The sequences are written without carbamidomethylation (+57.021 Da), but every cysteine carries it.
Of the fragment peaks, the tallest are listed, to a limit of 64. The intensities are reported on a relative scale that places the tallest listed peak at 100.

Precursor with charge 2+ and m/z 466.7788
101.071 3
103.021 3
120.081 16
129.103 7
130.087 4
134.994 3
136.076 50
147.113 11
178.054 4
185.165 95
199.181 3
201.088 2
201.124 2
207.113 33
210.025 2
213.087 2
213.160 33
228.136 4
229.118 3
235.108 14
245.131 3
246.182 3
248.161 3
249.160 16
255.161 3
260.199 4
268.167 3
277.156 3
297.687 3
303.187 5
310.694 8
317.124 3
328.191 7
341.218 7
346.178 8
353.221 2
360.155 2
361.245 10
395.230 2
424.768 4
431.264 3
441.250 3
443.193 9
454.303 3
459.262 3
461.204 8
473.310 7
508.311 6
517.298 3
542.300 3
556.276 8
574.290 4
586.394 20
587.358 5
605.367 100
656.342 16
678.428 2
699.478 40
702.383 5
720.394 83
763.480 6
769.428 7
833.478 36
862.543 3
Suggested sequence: VLDPFTIK (confidence 0.50) or VIDPFTIK (confidence 0.50)
Leucine and isoleucine cannot be told apart here.
Observed mass: 931.543 Da
Labelled peaks for the first candidate:
Imm-F	120.081
y_1-H2O	129.103
y_1-NH3	130.087
y_1	147.113
a_2	185.165
internal-LD-CO	201.124
internal-DP	213.087
b_2	213.160
internal-LD	229.118
internal-PF	245.131
y_2	260.199
y_5++	303.187
b_3	328.191
internal-PFT	346.178
internal-DPF	360.155
y_3	361.245
internal-PFTI	459.262
internal-DPFT	461.204
y_4	508.311
y_5-H2O	587.358
y_5	605.367
y_6-H2O	702.383
y_6	720.394
y_7	833.478

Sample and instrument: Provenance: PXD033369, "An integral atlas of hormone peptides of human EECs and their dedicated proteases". In terms of species, the sample is from Homo sapiens. The sample: genotype: wild type. Proteolytic enzyme: trypsin. These spectra were measured on Orbitrap Exploris 480.